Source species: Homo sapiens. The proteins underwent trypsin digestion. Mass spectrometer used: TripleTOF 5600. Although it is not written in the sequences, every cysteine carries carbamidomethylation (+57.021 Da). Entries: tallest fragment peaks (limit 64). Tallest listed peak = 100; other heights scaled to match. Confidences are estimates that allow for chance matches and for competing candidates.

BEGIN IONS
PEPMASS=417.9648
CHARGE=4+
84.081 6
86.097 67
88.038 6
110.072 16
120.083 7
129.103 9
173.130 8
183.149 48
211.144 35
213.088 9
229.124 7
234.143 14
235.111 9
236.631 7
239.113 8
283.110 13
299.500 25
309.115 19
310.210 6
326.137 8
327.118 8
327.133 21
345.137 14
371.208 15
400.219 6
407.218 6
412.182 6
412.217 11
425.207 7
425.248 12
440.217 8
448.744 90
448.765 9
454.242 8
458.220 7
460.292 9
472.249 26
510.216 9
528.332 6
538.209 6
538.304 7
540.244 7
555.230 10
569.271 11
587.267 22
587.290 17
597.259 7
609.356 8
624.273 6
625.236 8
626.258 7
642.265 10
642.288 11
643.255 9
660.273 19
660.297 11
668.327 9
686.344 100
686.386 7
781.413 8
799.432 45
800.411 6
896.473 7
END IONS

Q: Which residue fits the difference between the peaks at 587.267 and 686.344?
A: The distance between the peaks is 99.077, which fits the residue mass of valine (V), 99.068.

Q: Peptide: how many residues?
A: Peptide length = 15 residues.

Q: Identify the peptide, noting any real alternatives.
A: ETNLDSLPLVDTHSK
ID confidence: 99%
Also possible: none close

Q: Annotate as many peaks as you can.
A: 234.143 = y2 | 371.208 = y3 | 472.249 = y4 | 236.631 = y4^2 | 587.267 = y5 | 686.344 = y6 | 799.432 = y7 | 400.219 = y7^2 | 896.473 = y8 | 448.744 = y8^2 | 299.500 = y8^3 | 345.137 = b3 | 458.220 = b4 | 660.273 = b6 | 129.103 = y1-H2O | 454.242 = y4-H2O | 569.271 = y5-H2O | 668.327 = y6-H2O | 781.413 = y7-H2O | 213.088 = b2-H2O | 327.133 = b3-H2O | 440.217 = b4-H2O | 642.265 = b6-H2O | 643.255 = b6-NH3 | 183.149 = LP-CO internal | 211.144 = LP internal | 239.113 = TH internal | 310.210 = PLV internal | 84.081 = immonium K-NH3 | 86.097 = immonium L/I | 88.038 = immonium D | 110.072 = immonium H